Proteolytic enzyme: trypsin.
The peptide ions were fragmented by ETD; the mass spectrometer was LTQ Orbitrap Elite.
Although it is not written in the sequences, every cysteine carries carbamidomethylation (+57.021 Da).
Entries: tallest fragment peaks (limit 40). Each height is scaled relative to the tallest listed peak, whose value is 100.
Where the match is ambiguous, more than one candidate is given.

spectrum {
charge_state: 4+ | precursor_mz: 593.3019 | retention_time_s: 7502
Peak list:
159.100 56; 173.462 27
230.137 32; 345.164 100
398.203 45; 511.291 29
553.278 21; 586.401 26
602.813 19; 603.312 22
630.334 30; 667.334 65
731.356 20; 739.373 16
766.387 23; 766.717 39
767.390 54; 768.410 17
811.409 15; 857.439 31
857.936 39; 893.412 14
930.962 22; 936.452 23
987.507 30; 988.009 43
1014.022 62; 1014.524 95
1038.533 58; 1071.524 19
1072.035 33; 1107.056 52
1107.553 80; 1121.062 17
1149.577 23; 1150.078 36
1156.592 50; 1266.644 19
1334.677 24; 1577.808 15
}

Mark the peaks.
159.10	z(1)
230.14	z(2)
345.16	z(3)
553.28	z(9) 2+
602.81	z(10) 2+
667.33	z(11) 2+
731.36	z(12) 2+
930.96	z(15) 2+
987.51	z(16) 2+
766.39	z(19) 3+
398.20	c(4)
511.29	c(5)
811.41	c(7)
1038.53	c(9)
1266.64	c(11)
1014.02	c(17) 2+
1071.52	c(18) 2+
1107.06	c(19) 2+
1334.68	z(11)+H
603.31	z(10) 2+ iso1
766.72	z(19) 3+ iso1
988.01	z(16) 2+ iso1
1014.52	c(17) 2+ iso1
1072.04	c(18) 2+ iso1
1107.55	c(19) 2+ iso1

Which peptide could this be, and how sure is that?
- GEPPLYHVQEVEAQIYRDAR, probability 0.99